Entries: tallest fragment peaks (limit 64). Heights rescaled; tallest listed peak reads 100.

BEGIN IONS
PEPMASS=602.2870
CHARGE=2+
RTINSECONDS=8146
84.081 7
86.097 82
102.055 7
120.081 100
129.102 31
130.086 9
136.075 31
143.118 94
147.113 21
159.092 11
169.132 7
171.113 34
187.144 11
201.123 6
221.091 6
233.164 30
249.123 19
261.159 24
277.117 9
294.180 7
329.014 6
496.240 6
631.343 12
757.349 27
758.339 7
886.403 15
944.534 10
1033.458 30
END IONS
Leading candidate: AVFENFDSFK (prob. 99%)
Modified residues: none
Bonds covered: 6 of 9
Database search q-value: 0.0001
Measured neutral mass: 1202.559 Da
Matched peaks: imm. F at 120.08, a(2) at 143.12, b(2) at 171.11, y(1)-H2O at 129.10, y(8) at 1033.46, y(6) at 757.35, y(1) at 147.11, int FE-CO at 249.12, y(7) at 886.40, int FE at 277.12, y(1)-NH3 at 130.09, imm. K-NH3 at 84.08, y(2) at 294.18, imm. E at 102.06, y(4) at 496.24

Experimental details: The proteins were cleaved with trypsin. What were the spectra measured on? Q Exactive.